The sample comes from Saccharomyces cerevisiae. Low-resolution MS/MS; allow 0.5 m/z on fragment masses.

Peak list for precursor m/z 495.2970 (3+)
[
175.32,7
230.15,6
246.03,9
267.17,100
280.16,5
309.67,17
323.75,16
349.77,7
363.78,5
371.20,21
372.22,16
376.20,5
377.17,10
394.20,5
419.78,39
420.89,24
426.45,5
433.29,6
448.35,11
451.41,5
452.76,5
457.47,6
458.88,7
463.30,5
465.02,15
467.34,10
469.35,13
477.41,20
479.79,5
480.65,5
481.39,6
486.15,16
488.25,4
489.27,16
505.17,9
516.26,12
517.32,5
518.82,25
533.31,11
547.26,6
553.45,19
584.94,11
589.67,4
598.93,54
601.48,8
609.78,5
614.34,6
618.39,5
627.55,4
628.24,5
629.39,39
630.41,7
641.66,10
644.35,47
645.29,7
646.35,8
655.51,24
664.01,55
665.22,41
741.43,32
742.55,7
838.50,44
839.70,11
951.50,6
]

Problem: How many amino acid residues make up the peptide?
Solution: Number of residues: 10.

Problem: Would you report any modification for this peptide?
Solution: Yes, namely a TMT 6/10/11-plex tag on the N-terminus and carbamidomethylation on C8.

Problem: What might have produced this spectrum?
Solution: (+229.16)-FRIPPPVC(+57.02)LR
Estimated probability: 99%
Next best: none

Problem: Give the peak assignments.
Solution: [(175.32, "y1"), (267.17, "b2^2"), (323.75, "b3^2"), (371.20, "y6^2"), (377.17, "b1"), (419.78, "y7^2"), (448.35, "y3"), (469.35, "b6^2"), (489.27, "p-H2O^3"), (516.26, "b2-NH3"), (517.32, "b2-NH3 isotope"), (518.82, "b7^2"), (533.31, "b2"), (547.26, "y4"), (598.93, "b8^2"), (618.39, "a3"), (629.39, "b3-NH3"), (630.41, "b3-NH3 isotope"), (644.35, "y5"), (645.29, "y5 isotope"), (646.35, "b3"), (655.51, "b9^2"), (741.43, "y6"), (742.55, "y6 isotope"), (838.50, "y7"), (951.50, "y8")]